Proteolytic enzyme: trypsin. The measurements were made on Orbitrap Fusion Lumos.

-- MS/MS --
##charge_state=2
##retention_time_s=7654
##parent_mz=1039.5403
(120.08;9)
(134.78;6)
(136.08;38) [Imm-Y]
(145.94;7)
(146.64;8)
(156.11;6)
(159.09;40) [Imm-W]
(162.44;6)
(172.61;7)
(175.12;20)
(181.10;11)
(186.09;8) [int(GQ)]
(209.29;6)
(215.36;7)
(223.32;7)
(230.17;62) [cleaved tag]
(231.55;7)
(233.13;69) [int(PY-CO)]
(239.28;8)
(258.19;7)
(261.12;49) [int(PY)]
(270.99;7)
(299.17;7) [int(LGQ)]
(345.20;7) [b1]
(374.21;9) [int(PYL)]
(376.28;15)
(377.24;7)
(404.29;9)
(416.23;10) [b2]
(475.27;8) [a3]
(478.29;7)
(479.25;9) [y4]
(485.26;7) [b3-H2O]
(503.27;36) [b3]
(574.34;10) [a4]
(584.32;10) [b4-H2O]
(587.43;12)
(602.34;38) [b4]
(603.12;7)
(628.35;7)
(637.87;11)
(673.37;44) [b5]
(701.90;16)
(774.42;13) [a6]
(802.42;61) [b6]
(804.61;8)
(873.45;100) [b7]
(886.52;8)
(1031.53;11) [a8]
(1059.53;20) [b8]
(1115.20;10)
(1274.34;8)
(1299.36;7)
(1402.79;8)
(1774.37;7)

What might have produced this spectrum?
(+229.16)-DASVAEAWLLGQEPYLS (prob. 99%)

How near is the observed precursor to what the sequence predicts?
The calculated m/z equals 1039.5358; accordingly, the error equals +4.3 ppm.